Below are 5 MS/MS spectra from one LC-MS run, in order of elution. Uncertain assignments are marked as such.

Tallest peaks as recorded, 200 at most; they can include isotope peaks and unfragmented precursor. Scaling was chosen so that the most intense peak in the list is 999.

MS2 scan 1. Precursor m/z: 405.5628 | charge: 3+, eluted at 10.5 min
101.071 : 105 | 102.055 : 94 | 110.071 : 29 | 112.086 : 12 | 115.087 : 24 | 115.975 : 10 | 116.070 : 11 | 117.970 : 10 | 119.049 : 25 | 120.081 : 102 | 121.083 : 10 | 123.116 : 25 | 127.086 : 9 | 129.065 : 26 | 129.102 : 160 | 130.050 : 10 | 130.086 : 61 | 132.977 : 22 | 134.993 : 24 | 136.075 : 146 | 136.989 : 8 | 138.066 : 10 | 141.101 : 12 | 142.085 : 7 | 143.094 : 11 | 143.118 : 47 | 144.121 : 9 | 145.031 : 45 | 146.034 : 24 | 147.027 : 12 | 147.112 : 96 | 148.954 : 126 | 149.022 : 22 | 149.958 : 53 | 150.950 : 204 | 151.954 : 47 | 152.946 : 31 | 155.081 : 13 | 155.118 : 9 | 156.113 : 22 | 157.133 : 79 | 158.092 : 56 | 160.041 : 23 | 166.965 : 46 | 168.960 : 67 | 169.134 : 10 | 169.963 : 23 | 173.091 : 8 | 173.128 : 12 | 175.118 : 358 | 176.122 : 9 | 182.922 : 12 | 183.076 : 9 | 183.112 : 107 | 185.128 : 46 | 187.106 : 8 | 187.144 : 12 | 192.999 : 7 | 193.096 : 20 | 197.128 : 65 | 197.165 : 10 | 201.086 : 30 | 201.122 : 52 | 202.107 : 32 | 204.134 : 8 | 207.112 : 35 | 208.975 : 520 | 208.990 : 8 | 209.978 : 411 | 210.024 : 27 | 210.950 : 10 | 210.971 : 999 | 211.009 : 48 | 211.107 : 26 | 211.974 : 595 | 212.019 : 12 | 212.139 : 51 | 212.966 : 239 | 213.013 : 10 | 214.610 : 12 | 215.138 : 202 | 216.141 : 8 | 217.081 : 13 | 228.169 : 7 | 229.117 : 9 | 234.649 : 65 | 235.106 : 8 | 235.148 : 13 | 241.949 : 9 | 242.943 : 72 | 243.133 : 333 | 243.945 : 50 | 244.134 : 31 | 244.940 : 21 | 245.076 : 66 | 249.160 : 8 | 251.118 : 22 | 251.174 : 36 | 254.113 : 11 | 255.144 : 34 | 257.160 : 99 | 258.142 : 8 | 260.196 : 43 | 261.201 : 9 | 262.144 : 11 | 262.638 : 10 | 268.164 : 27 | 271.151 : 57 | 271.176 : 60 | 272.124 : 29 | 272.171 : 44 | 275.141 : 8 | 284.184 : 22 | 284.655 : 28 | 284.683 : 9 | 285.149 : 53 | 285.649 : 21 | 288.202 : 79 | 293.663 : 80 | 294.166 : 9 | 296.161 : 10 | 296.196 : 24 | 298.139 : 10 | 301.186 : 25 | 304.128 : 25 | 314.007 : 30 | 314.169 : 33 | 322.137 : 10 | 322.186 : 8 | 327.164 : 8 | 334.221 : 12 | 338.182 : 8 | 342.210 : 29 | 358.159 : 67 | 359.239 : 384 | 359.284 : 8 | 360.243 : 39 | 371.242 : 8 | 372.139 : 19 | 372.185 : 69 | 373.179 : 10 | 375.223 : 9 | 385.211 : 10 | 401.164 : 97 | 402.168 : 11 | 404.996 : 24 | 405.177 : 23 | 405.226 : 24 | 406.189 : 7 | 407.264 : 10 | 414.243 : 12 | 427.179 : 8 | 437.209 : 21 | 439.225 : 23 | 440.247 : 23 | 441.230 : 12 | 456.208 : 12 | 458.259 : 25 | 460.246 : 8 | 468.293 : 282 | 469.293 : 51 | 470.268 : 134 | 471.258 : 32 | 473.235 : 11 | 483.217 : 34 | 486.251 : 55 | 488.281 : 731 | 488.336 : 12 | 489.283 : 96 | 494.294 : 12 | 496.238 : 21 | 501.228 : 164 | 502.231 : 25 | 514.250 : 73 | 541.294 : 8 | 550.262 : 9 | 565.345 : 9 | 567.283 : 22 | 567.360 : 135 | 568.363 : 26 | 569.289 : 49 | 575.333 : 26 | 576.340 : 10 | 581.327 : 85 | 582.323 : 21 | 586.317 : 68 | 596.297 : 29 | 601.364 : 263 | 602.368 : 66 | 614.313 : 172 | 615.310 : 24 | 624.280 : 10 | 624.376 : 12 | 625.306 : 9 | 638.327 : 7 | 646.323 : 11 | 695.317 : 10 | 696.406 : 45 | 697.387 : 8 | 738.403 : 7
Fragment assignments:
175.12 y1 +R
288.20 y2 +I
359.24 y3 +A
488.28 y4 +E
601.36 y5 +L
301.19 y5^2
129.07 b1 +[Carbamidomethyl]-A
257.16 b2 +K
372.19 b3 +D
501.23 b4 +E
251.12 b4^2
614.31 b5 +I
158.09 y1-NH3
271.18 y2-NH3
342.21 y3-NH3
470.27 y4-H2O
471.26 y4-NH3
120.08 b2-H2O^2
483.22 b4-H2O
596.30 b5-H2O
101.07 a1
473.24 a4
586.32 a5
296.16 internal-LEA-H2O
314.17 internal-LEA
358.16 internal-DEI
486.25 internal-KDEI
102.06 imm E
112.09 imm R-NH3
176.12 y1 M+1
360.24 y3 M+1
489.28 y4 M+1
502.23 b4 M+1
602.37 y5 M+1
Proposed peptide: [Carbamidomethyl]-AKDEILEAIR
P(correct): 0.75
Lower-ranked matches: AK[Carbamidomethyl]DEILEAIR - 0.05; AKD[Carbamidomethyl]EILEAIR - 0.05
Taxon: Dictyostelium discoideum

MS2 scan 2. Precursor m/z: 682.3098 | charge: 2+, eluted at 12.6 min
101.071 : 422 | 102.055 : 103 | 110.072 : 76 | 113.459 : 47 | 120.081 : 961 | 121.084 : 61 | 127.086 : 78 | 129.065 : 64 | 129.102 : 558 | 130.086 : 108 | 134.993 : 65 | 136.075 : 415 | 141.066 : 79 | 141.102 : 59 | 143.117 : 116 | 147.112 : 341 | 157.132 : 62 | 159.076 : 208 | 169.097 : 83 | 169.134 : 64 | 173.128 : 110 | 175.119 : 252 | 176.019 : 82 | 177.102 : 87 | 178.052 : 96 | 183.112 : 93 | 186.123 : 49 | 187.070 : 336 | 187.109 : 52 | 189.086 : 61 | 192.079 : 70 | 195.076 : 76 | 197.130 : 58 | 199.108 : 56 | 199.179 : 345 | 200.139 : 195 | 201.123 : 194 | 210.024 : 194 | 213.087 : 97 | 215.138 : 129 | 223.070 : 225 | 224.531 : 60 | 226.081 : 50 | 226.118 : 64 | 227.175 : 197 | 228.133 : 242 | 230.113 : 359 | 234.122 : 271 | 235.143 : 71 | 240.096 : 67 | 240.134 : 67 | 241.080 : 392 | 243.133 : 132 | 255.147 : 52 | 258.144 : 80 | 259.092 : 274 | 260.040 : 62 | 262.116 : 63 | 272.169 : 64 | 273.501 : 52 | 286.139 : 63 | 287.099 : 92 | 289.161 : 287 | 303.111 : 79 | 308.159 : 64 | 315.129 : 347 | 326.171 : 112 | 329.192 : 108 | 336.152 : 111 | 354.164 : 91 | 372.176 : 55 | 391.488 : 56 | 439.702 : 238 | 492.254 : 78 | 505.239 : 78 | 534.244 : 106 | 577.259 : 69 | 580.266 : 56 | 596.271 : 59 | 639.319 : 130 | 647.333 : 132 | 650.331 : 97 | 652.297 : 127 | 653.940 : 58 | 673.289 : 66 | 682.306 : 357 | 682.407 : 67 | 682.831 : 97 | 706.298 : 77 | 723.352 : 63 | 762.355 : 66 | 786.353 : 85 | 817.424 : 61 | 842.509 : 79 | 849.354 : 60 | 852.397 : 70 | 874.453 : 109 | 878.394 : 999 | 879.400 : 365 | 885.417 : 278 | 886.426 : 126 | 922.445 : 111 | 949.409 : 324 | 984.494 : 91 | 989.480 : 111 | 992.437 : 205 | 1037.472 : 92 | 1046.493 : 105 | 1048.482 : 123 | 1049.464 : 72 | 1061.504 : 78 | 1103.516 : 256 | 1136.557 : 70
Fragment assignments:
175.12 y1 +R
272.17 y2 +P
329.19 y3 +G
492.25 y4 +Y
639.32 y5 +F
786.35 y6 +M[Oxidation]
949.41 y7 +Y
1048.48 y8 +V
187.07 b2 +GE
315.13 b3 +Q
577.26 b5 +VY
255.15 y2-NH3
885.42 y7-CH4SO
984.49 y8-CH4SO
580.27 y9-NH3^2
706.30 b6-H2O
159.08 a2
673.29 prec-NH3^2
101.07 imm Q
102.06 imm E
120.08 imm F
136.08 imm Y
121.08 imm F M+1
886.43 y7-CH4SO M+1
Proposed peptide: GEQVYM[Oxidation]FYGPR via the M+1 peak
P(correct): 0.99
Backbone bonds with an ion: 9 of 10; Taxon: Dictyostelium discoideum

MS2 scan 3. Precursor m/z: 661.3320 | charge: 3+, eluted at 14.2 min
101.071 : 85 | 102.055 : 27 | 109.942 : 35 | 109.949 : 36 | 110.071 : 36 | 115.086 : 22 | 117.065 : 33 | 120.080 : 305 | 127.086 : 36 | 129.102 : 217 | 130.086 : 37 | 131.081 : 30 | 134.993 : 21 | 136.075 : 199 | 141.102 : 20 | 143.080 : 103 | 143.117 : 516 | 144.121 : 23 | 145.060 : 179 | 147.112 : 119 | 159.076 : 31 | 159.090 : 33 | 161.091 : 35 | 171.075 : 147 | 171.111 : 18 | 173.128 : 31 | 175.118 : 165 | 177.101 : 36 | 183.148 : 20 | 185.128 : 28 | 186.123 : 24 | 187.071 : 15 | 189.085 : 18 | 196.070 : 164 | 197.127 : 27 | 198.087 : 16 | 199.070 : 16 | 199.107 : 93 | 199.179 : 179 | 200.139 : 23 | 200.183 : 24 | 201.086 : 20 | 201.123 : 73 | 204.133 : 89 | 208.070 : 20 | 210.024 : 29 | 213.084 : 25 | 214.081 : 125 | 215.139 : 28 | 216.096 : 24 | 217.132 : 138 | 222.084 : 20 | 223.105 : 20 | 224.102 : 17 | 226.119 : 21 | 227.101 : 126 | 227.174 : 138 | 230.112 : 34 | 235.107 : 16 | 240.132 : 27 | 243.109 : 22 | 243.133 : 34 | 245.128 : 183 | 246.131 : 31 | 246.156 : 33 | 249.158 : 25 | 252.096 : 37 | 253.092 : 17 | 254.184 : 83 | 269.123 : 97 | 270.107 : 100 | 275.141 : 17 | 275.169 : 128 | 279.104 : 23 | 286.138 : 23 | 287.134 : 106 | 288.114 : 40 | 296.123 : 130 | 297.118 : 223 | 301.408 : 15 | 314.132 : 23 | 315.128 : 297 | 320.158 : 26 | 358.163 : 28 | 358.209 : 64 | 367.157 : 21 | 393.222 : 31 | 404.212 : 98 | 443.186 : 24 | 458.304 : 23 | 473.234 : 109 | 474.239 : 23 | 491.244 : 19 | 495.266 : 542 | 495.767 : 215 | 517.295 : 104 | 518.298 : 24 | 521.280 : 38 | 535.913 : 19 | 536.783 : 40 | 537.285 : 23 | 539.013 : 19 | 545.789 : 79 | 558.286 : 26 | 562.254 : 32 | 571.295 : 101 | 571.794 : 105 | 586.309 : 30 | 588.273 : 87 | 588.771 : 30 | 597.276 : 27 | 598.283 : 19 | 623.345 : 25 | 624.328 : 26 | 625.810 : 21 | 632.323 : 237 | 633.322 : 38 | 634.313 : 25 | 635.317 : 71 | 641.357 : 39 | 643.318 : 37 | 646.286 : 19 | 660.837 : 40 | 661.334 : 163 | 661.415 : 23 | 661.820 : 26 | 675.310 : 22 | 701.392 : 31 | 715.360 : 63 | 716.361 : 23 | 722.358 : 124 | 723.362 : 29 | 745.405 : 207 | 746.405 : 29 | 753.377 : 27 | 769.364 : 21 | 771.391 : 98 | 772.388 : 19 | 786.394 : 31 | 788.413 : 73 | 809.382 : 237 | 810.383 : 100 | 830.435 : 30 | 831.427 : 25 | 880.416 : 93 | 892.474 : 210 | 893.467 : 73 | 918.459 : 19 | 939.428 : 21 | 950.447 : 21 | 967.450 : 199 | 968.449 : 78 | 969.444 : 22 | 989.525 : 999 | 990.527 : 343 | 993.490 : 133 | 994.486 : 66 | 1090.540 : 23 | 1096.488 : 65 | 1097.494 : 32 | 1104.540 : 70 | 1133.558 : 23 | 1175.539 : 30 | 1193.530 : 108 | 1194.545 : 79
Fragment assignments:
175.12 y1 +R
246.16 y2 +A
393.22 y3 +F
521.28 y4 +Q
635.32 y5 +N
722.36 y6 +S
809.38 y7 +S
880.42 y8 +A
967.45 y9 +S
1096.49 y10 +E
1193.53 y11 +P
597.28 y11^2
227.17 b2 +LL
641.36 b6
788.41 b7 +F
1175.54 y11-H2O
588.27 y11-H2O^2
623.35 b6-H2O
624.33 b6-NH3
771.39 b7-NH3
199.18 a2
101.07 imm Q
102.06 imm E
120.08 imm F
200.18 a2 M+1
588.77 y11-H2O^2 M+1
723.36 y6 M+1
772.39 b7-NH3 M+1
810.38 y7 M+1
968.45 y9 M+1
1097.49 y10 M+1
Proposed peptide: LLANTQFPESASSNQFAR via the M+1 peak
P(correct): 0.99
Backbone bonds with an ion: 13 of 17; Taxon: Dictyostelium discoideum

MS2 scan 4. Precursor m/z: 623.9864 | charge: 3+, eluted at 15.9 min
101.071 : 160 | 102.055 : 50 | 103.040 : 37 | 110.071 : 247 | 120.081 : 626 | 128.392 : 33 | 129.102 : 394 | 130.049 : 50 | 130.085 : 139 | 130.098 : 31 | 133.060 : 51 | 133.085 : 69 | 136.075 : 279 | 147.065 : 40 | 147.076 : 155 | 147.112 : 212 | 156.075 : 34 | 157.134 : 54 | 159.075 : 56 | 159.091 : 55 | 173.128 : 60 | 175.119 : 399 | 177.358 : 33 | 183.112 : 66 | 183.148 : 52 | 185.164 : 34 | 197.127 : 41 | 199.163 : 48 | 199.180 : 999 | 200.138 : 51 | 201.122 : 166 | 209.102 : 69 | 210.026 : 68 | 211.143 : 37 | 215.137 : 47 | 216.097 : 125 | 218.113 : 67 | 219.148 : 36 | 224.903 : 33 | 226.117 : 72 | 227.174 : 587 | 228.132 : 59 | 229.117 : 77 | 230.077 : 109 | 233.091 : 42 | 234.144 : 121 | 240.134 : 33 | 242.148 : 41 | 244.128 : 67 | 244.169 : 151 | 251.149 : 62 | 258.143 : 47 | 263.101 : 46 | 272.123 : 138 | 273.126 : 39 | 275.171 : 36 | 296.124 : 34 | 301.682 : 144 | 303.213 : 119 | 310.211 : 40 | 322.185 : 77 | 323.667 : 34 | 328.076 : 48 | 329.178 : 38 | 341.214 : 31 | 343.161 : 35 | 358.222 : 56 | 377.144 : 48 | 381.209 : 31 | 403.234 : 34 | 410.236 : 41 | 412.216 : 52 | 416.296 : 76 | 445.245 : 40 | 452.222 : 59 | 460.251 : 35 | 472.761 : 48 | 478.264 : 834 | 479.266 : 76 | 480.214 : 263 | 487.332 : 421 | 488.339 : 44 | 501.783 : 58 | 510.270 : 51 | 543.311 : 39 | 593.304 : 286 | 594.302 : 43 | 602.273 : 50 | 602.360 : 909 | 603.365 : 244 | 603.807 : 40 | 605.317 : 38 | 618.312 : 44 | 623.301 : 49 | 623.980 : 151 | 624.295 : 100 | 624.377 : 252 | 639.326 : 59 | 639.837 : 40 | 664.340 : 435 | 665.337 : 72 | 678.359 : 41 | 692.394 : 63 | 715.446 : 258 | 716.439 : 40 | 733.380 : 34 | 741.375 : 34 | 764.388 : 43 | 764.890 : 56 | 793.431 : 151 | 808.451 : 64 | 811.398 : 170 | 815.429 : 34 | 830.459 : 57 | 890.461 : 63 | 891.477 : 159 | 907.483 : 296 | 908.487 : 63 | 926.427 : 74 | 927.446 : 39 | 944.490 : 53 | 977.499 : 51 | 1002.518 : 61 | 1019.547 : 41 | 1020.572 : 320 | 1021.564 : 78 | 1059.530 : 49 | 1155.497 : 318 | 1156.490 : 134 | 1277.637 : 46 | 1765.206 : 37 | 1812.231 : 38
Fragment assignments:
175.12 y1 +R
303.21 y2 +K
416.30 y3 +L
487.33 y4 +A
244.17 y4^2
602.36 y5 +D
301.68 y5^2
715.45 y6 +I
358.22 y6^2
830.46 y7 +D
472.76 y8^2 +N
1059.53 y9 +D
603.81 y10^2 +F
1277.64 y11 +A
639.33 y11^2
764.39 y13^2 +HL
272.12 b3 +[Formyl]-SGV
343.16 b4 +A
480.21 b5 +H
593.30 b6 +L
664.34 b7 +A
811.40 b8 +F
926.43 b9 +D
1155.50 b11 +ND
200.14 y3-NH3^2
323.67 b7-H2O^2
244.13 a3
452.22 a5
618.31 prec-NH3^3
623.98 prec^3
201.12 internal-DI-CO
209.10 internal-AH
228.13 internal-GVA
229.12 internal-DI
230.08 internal-DN
251.15 internal-HL
263.10 internal-FD
322.19 internal-AHL
377.14 internal-FDN
110.07 imm H
120.08 imm F
273.13 b3 M+1
488.34 y4 M+1
603.37 y5 M+1
764.89 y13^2 M+1
1156.49 b11 M+1
Proposed peptide: [Formyl]-SGVAHLAFDNDIDALKR
P(correct): 0.45
Lower-ranked matches: S[Formyl]GVAHLAFDNDIDALKR - 0.30

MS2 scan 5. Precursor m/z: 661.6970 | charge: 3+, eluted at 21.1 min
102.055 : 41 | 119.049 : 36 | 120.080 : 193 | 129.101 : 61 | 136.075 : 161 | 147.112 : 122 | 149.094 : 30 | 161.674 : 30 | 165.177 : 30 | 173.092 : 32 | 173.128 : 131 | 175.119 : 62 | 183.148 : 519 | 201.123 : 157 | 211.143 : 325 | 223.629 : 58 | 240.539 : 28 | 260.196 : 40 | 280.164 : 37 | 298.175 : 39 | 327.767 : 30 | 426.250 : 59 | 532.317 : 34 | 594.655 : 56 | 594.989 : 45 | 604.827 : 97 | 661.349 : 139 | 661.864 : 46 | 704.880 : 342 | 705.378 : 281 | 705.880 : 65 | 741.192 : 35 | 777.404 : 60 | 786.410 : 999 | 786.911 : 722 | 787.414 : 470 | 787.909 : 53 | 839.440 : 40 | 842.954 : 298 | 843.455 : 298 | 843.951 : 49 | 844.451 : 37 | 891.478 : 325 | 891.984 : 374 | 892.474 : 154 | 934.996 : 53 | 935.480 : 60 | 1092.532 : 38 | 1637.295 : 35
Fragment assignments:
175.12 y1 +R
532.32 y4 +PIF
426.25 y6^2 +YR
604.83 y9^2 +VEE
704.88 y11^2 +SI
786.41 y12^2 +Y
842.95 y13^2 +L
891.48 y14^2 +P
594.66 y14^3
935.00 y15^2 +S
201.12 b2 +IS
298.18 b3 +P
1092.53 y8-NH3
777.40 y12-H2O^2
280.16 b3-H2O
173.13 a2
183.15 internal-PL-CO
211.14 internal-PL
102.06 imm E
120.08 imm F
136.08 imm Y
594.99 y14^3 M+1
705.38 y11^2 M+1
705.88 y11^2 M+2
786.91 y12^2 M+1
787.41 y12^2 M+2
843.46 y13^2 M+1
843.95 y13^2 M+2
844.45 y13^2 M+3
891.98 y14^2 M+1
Proposed peptide: ISPLYSIVEEYRPIFR via the M+1 peak
P(correct): 0.99
Backbone bonds with an ion: 9 of 15; Taxon: Dictyostelium discoideum

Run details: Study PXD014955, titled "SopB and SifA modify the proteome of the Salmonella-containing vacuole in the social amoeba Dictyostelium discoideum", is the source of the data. Organisms in this study: Dictyostelium discoideum and Salmonella enterica subsp. enterica serovar Typhimurium str. 14028S. Recorded for this sample: fraction: gel slice 5. The digest was prepared with trypsin. Acquired on Q Exactive with HCD.